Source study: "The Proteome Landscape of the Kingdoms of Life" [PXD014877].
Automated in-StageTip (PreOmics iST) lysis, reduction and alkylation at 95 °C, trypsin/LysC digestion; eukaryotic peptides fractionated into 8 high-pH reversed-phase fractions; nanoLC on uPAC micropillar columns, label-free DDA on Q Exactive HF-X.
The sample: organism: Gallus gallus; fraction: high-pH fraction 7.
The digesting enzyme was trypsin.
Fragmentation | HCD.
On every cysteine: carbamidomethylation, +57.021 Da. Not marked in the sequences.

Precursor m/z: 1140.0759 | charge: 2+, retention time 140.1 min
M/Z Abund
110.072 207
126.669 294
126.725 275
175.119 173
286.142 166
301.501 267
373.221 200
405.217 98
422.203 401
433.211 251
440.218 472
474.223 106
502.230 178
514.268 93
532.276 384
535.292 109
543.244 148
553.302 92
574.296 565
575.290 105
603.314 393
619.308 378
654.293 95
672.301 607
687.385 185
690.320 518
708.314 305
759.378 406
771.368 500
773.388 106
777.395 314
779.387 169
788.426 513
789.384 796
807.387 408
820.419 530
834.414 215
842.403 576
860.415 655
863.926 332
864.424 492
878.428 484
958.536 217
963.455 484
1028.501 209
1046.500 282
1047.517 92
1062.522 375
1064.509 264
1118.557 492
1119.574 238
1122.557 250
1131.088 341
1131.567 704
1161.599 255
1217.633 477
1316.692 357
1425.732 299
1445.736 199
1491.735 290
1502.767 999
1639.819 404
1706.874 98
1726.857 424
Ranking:
1. [-17.0265]-QINTLSHGEVVCAVTISNPTR [99%]
Modifications: cyclisation to pyroglutamate on the N-terminus
Molecular formula: C96H159N29O33S
Calculated monoisotopic mass: 2278.1376 Da
Matched intensity: 53%
Marked peaks:
| m/z | ion |
|---|---|
| 1502.767 | y14 |
| 1131.567 | p-17^2 |
| 574.296 | y5 |
| 820.419 | y15^2 |
| 788.426 | y7 |
| 864.424 | y16^2+i |
| 1118.557 | y10 |
| 963.455 | b9 |
| 1217.633 | y11 |
| 440.218 | b4 |
| 1726.857 | y16 |
| 759.378 | b7-18 |
| 1639.819 | y15 |
| 422.203 | b4-18 |
| 1062.522 | b10 |
| 1316.692 | y12 |
| 1131.088 | p-18^2 |
| 863.926 | y16^2 |
| 777.395 | b7 |
| 1491.735 | b14 |
| 1161.599 | b11 |
| 958.536 | y9 |
| 834.414 | b8 |
| 110.072 | imm H |
| 373.221 | y3 |
| 1445.736 | y13 |
| 687.385 | y6 |
| 175.119 | y1 |
| 286.142 | internal GEV |
| 535.292 | b5-18 |
| 553.302 | b5 |